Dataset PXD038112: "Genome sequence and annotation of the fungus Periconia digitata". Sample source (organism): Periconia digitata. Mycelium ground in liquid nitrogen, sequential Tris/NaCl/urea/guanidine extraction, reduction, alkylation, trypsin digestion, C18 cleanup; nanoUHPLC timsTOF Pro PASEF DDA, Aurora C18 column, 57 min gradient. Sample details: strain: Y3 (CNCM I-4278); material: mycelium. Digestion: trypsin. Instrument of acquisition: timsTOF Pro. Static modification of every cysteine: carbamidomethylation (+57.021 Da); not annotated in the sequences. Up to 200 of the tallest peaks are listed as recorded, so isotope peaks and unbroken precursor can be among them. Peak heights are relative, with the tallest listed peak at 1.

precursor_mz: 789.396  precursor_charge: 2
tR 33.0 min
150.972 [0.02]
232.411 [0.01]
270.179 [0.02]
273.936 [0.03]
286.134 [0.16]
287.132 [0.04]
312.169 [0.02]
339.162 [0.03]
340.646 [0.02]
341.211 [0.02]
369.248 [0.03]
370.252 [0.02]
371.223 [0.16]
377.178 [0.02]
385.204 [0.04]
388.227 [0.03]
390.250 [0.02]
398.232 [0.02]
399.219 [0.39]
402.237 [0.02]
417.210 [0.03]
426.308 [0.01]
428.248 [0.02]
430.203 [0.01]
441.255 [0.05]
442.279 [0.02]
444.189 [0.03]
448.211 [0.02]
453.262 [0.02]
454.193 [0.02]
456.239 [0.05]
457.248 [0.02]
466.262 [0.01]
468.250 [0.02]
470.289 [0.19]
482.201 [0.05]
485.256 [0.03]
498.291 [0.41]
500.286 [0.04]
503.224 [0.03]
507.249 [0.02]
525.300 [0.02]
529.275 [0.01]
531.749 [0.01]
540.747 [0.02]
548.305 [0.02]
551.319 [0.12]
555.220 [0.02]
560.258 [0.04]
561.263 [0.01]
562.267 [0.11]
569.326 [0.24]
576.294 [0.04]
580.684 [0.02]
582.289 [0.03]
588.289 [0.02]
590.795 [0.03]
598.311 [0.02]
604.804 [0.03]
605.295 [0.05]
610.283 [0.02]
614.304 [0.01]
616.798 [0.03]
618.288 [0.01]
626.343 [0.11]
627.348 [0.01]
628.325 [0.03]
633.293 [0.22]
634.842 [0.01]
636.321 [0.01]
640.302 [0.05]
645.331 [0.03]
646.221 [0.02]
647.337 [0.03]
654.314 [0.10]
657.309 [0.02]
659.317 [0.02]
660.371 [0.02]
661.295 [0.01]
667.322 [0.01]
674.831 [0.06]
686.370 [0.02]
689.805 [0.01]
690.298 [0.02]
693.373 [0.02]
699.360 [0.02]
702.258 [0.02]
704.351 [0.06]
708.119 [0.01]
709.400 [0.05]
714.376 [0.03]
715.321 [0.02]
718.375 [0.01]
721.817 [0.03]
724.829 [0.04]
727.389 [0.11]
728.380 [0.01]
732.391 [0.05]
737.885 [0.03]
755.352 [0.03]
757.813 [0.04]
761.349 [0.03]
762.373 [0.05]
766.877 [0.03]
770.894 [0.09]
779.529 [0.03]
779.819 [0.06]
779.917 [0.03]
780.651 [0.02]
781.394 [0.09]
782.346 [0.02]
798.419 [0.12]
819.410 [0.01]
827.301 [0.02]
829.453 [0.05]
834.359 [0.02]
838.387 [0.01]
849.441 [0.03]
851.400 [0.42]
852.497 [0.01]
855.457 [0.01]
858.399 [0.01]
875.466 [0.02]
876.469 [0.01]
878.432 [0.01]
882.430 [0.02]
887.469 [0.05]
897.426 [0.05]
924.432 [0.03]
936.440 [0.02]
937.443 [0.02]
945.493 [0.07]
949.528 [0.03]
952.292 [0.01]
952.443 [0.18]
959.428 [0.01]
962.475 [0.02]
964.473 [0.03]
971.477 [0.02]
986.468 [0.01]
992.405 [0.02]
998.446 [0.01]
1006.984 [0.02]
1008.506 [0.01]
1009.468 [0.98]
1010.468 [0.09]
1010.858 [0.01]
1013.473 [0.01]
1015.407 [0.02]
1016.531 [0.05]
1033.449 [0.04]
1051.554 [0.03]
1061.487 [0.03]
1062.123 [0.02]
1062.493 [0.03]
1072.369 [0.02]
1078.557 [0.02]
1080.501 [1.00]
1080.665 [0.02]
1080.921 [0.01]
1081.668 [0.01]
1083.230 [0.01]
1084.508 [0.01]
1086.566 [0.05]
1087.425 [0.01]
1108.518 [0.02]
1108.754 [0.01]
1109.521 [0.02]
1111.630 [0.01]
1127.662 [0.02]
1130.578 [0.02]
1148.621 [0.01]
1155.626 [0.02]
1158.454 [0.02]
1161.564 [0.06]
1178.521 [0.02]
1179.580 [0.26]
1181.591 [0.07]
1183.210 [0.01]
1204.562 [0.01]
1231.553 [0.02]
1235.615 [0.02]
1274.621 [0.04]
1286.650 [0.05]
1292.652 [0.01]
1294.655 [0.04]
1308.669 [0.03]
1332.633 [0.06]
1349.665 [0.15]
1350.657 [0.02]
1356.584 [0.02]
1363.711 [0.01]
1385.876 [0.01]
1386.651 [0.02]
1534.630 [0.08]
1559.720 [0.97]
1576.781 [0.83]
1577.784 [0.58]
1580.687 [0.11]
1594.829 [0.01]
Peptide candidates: {"DLGLVAGTAFANSEGR": "99%"}
Mods: none
Elemental formula: C67H108N20O24
Matched intensity: 49%
Cleavages seen: 11 of 15
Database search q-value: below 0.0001
Protein: Amidohydrolase 3 domain-containing protein (PDIGIT_LOCUS11048, A0A9W4ULK8)
Position in protein: 889-904
Organism: Periconia digitata
Precursor neutral mass: 1576.777 Da
Order not shown by the fragments: D1-L2, S13-R16
What each peak is:
448.211 → y4
562.267 → y5
633.293 → y6
851.400 → y8
952.443 → y9
1009.468 → y10
1080.501 → y11
540.747 → y11 2+
1179.580 → y12
1292.652 → y13
1349.665 → y14
286.134 → b3
399.219 → b4
498.291 → b5
569.326 → b6
626.343 → b7
727.389 → b8
798.419 → b9
945.493 → b10
1016.531 → b11
1130.578 → b12
430.203 → y4-H2O
834.359 → y8-NH3
531.749 → y11-H2O 2+
1161.564 → y12-H2O
1274.621 → y13-H2O
1332.633 → y14-NH3
551.319 → b6-H2O
709.400 → b8-H2O
1386.651 → b15-NH3
1577.784 → prec
270.179 → internal GLV
377.178 → internal GTAF
627.348 → b7 isotope
1010.468 → y10 isotope
1350.657 → y14 isotope